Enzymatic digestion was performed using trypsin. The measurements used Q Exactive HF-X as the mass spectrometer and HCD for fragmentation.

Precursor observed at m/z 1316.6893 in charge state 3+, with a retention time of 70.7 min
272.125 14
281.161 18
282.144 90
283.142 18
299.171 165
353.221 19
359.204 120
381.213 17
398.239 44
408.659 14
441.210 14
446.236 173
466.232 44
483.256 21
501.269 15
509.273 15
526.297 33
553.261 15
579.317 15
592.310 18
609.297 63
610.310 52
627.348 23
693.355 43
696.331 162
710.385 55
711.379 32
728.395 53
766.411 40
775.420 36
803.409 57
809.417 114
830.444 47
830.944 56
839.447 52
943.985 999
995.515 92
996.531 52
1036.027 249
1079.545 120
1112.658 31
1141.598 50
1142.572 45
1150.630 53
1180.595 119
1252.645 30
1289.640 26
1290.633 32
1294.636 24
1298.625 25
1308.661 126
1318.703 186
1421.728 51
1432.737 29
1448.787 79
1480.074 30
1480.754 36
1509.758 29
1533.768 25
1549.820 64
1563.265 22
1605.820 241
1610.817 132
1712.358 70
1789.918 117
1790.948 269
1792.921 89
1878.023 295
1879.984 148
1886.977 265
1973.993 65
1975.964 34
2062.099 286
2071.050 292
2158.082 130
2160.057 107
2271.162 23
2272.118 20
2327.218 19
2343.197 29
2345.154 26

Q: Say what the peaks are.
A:
272.13 → int SPS
281.16 → b3-H2O
282.14 → b3-NH3
299.17 → b3
359.20 → y3
381.21 → b4-NH3
398.24 → b4
446.24 → y4
466.23 → int PSPPS
483.26 → int PSIQG
509.27 → b5-NH3
526.30 → b5
579.32 → int PPSPSI
609.30 → y5
610.31 → b6-NH3
627.35 → b6
696.33 → y6
710.39 → b7-H2O
711.38 → y13 2+
728.40 → b7
766.41 → b15-H2O 2+
775.42 → b15 2+
803.41 → y15 2+
809.42 → y7
830.44 → b16-H2O 2+
830.94 → b16-NH3 2+
839.45 → b16 2+
943.99 → y18 2+
995.52 → y9
1036.03 → y20 2+
1079.55 → y21 2+
1180.60 → y11
1290.63 → y12-H2O
1308.66 → y12
1421.73 → y13
1448.79 → b14
1549.82 → b15
1605.82 → y15
1610.82 → y31 2+
1789.92 → y17
1878.02 → b18
1886.98 → y18
1973.99 → y19
2062.10 → b20
2071.05 → y20
2158.08 → y21
2271.16 → y22
2343.20 → b23

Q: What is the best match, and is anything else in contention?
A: QAVVQTTPPRDLAATQISPSPPSPSIQGQSVLSYSPSR [99%]